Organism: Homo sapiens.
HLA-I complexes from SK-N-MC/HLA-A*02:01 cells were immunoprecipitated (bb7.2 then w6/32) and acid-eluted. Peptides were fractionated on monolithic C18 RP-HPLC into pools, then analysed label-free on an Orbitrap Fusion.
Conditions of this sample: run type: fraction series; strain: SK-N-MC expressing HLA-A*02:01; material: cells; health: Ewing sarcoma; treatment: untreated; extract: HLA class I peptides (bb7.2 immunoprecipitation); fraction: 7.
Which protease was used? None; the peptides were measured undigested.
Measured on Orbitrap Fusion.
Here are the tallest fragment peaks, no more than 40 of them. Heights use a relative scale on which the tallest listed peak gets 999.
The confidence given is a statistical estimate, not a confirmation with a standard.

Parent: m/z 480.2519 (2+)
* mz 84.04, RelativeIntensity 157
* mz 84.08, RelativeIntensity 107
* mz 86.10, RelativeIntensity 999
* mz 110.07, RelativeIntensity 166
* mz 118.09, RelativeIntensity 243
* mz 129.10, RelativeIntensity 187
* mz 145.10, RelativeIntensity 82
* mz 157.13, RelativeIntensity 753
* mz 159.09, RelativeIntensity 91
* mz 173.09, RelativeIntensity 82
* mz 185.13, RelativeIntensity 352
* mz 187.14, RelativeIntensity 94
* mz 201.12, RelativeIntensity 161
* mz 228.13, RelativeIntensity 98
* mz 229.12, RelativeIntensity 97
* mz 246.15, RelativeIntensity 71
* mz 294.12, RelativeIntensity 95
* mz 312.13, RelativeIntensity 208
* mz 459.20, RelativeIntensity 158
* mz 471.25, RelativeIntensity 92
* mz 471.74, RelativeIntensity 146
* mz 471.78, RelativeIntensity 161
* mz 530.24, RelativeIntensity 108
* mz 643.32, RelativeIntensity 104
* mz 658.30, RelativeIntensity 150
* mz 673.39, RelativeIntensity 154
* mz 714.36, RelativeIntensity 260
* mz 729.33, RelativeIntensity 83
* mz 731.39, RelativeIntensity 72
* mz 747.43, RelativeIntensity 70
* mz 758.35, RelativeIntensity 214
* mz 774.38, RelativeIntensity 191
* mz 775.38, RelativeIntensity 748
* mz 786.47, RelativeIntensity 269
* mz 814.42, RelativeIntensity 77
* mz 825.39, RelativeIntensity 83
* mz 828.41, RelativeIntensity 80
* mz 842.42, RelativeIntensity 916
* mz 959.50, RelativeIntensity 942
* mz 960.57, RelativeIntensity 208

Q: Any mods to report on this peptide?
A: No modifications to list.

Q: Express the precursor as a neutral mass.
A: 958.489 Da, where the mass equals 2 times (m/z − 1.00728).

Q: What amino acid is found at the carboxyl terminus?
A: V, that is, valine.

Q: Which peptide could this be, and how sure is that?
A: ALSSHFAQV (prob. 98%)

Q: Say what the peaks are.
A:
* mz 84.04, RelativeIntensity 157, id immonium Q-NH3
* mz 84.08, RelativeIntensity 107, id unassigned
* mz 86.10, RelativeIntensity 999, id immonium L/I
* mz 110.07, RelativeIntensity 166, id immonium H
* mz 118.09, RelativeIntensity 243, id y1
* mz 129.10, RelativeIntensity 187, id unassigned
* mz 145.10, RelativeIntensity 82, id unassigned
* mz 157.13, RelativeIntensity 753, id a2
* mz 159.09, RelativeIntensity 91, id unassigned
* mz 173.09, RelativeIntensity 82, id unassigned
* mz 185.13, RelativeIntensity 352, id b2
* mz 187.14, RelativeIntensity 94, id unassigned
* mz 201.12, RelativeIntensity 161, id internal LS
* mz 228.13, RelativeIntensity 98, id y2-H2O
* mz 229.12, RelativeIntensity 97, id y2-NH3
* mz 246.15, RelativeIntensity 71, id y2
* mz 294.12, RelativeIntensity 95, id internal SSH-H2O
* mz 312.13, RelativeIntensity 208, id internal SSH
* mz 459.20, RelativeIntensity 158, id internal SSHF
* mz 471.25, RelativeIntensity 92, id parent-H2O++
* mz 471.74, RelativeIntensity 146, id parent-NH3++
* mz 471.78, RelativeIntensity 161, id unassigned
* mz 530.24, RelativeIntensity 108, id unassigned
* mz 643.32, RelativeIntensity 104, id b6
* mz 658.30, RelativeIntensity 150, id unassigned
* mz 673.39, RelativeIntensity 154, id unassigned
* mz 714.36, RelativeIntensity 260, id b7
* mz 729.33, RelativeIntensity 83, id unassigned
* mz 731.39, RelativeIntensity 72, id unassigned
* mz 747.43, RelativeIntensity 70, id unassigned
* mz 758.35, RelativeIntensity 214, id y7-NH3
* mz 774.38, RelativeIntensity 191, id unassigned
* mz 775.38, RelativeIntensity 748, id y7
* mz 786.47, RelativeIntensity 269, id unassigned
* mz 814.42, RelativeIntensity 77, id a8
* mz 825.39, RelativeIntensity 83, id b8-NH3
* mz 828.41, RelativeIntensity 80, id unassigned
* mz 842.42, RelativeIntensity 916, id b8
* mz 959.50, RelativeIntensity 942, id parent
* mz 960.57, RelativeIntensity 208, id unassigned

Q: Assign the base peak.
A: At m/z 86.10 the ion is immonium L/I, which denotes the immonium ion of leucine or isoleucine.